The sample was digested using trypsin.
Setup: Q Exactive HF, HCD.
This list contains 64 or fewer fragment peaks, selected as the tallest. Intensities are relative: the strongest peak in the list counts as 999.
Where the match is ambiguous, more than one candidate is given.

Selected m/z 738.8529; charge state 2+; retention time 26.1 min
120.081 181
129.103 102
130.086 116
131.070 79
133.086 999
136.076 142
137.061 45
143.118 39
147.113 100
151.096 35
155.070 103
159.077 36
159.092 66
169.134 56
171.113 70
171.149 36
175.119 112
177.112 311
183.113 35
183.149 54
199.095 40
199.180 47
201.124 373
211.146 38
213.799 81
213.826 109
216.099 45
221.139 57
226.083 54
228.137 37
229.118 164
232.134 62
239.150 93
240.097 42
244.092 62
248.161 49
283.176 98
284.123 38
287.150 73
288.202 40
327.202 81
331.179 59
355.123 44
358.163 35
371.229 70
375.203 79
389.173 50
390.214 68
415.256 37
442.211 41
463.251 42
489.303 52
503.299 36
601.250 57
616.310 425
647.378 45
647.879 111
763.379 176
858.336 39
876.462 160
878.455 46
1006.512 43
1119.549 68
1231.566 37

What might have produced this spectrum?
DLENELFPEGWK
Estimated probability: 0.99

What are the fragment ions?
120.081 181 Imm-F
129.103 102 y1-H2O
130.086 116 y1-NH3
131.070 79 unknown
133.086 999 unknown
136.076 142 unknown
137.061 45 unknown
143.118 39 unknown
147.113 100 y1
151.096 35 unknown
155.070 103 unknown
159.077 36 unknown
159.092 66 Imm-W
169.134 56 unknown
171.113 70 unknown
171.149 36 unknown
175.119 112 unknown
177.112 311 unknown
183.113 35 unknown
183.149 54 unknown
199.095 40 unknown
199.180 47 unknown
201.124 373 a2
211.146 38 unknown
213.799 81 unknown
213.826 109 unknown
216.099 45 unknown
221.139 57 unknown
226.083 54 unknown
228.137 37 unknown
229.118 164 b2
232.134 62 unknown
239.150 93 unknown
240.097 42 unknown
244.092 62 unknown
248.161 49 unknown
283.176 98 unknown
284.123 38 int(PEG)
287.150 73 unknown
288.202 40 unknown
327.202 81 unknown
331.179 59 unknown
355.123 44 unknown
358.163 35 b3
371.229 70 unknown
375.203 79 unknown
389.173 50 unknown
390.214 68 y3
415.256 37 unknown
442.211 41 unknown
463.251 42 unknown
489.303 52 unknown
503.299 36 unknown
601.250 57 b5
616.310 425 y5
647.378 45 unknown
647.879 111 unknown
763.379 176 y6
858.336 39 unknown
876.462 160 y7
878.455 46 unknown
1006.512 43 unknown
1119.549 68 y9
1231.566 37 y10-NH3

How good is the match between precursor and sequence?
A theoretical m/z of 738.8539 puts the error at -1.4 ppm.

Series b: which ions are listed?
b2, b3 and b5.